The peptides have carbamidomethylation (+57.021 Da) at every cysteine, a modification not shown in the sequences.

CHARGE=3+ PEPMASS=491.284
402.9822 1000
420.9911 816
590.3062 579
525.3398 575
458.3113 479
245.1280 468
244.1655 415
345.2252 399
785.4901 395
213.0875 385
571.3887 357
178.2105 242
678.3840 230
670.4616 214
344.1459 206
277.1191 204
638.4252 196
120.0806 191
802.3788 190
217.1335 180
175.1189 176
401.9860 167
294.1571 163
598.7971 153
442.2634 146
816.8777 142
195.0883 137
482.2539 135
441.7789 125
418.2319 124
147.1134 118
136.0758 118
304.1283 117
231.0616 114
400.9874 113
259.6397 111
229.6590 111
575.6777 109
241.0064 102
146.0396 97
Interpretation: GHVPAGAPDVILGIR [0.99]
Mods: none
Theoretical neutral mass: 1470.8307 Da
Backbone bonds with an ion: 9 of 14
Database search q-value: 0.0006
Source protein: Aspartate aminotransferase (LOC113493187, A0A7E5VEX4)
Residues whose order the peaks leave open: G1-H2, P4-A7, G13-I14
Fragment assignments:
590.3062 b7
458.3113 y4
345.2252 y3
785.4901 y7
571.3887 y5
670.4616 y6
802.3788 b9
175.1189 y1
294.1571 b3
195.0883 b2
441.7789 y8^2+
229.6590 y4^2+

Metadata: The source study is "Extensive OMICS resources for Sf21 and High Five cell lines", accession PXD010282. Species listed for the study: Spodoptera frugiperda and Trichoplusia ni. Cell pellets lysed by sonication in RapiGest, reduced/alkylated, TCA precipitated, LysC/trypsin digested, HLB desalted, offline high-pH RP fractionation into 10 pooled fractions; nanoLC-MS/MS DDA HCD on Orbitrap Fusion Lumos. Conditions of this sample: strain: High Five; material: cells; extract: tryptic peptides, high pH reversed-phase prefractionated; method: MaxQuant Andromeda peak list, HCD FTMS. The sample was digested using trypsin. Note that fragments of known charge are reported as if singly charged.